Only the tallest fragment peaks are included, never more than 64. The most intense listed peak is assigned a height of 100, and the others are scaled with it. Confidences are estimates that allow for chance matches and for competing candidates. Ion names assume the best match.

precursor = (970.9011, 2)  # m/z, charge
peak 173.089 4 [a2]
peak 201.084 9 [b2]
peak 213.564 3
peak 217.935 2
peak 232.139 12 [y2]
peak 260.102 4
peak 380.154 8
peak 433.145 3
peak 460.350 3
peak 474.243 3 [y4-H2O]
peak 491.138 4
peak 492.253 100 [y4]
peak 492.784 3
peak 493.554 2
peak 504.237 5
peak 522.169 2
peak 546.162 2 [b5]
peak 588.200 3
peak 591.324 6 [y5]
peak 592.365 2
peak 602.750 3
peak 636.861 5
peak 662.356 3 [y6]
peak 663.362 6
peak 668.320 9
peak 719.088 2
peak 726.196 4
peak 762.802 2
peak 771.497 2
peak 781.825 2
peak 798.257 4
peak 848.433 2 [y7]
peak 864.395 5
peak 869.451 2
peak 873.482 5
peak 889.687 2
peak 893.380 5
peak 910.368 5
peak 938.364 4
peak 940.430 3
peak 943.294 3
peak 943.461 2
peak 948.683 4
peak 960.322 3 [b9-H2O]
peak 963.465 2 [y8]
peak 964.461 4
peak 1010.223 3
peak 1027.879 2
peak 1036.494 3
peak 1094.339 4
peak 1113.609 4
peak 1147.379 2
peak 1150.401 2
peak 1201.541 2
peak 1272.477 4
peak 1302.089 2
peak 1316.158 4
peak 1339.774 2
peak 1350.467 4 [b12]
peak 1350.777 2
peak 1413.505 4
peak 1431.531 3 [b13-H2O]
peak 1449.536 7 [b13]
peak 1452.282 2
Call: AEDDDGPDYDWAVPYGR
Confidence in the match: 0.99
Other candidates: -
Monoisotopic mass: 1939.7861 Da; Mass error: +0.8 ppm; Bonds covered: 8 of 16; Protein: L-amino-acid oxidase (IL4I1, A0A5F5PJ15); Observed mass: 1939.788 Da; Order taken from the database: A1-E2, G6-Y9, P14-Y15, G16-R17

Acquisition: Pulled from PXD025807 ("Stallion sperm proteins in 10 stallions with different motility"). Sample: Equus caballus. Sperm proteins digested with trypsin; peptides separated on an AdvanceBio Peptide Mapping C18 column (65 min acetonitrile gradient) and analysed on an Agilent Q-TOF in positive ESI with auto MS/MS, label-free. Sample conditions: material: spermatozoa; method: reversed-phase UHPLC, positive ESI, Q-TOF, auto MS/MS, label-free. Digested with trypsin. Fragmentation was done with CID.